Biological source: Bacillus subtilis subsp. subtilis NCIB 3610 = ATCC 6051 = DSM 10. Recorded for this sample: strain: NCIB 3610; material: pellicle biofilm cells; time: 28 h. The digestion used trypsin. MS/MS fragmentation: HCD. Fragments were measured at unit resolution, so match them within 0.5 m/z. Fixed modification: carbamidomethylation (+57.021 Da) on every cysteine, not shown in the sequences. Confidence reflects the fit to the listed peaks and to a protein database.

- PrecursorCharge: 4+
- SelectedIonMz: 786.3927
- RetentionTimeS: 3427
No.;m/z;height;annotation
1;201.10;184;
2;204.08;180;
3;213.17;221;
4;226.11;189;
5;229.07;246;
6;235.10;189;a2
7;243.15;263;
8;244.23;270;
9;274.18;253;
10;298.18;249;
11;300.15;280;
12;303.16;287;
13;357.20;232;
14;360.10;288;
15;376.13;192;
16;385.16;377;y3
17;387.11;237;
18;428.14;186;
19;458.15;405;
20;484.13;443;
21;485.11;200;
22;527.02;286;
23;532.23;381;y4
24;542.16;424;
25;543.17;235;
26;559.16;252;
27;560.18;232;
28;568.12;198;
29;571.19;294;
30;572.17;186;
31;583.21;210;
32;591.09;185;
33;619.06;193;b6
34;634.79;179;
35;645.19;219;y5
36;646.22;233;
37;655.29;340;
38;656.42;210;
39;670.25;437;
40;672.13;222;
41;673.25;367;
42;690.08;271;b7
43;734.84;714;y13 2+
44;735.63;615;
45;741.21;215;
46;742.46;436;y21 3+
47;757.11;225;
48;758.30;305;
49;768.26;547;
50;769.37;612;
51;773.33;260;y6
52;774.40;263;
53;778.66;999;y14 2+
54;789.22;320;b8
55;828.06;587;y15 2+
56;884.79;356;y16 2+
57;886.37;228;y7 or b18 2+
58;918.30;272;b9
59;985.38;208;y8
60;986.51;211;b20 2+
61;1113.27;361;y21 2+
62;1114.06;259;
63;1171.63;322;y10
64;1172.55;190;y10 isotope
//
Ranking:
#1 MMGEGIAVEPSSGEIVSPAEGEVIQIFHTK (99%)
PTMs: none | Mass error: +1.7 ppm | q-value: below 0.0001 | Organism: Bacillus subtilis | Neutral mass: 3141.542 Da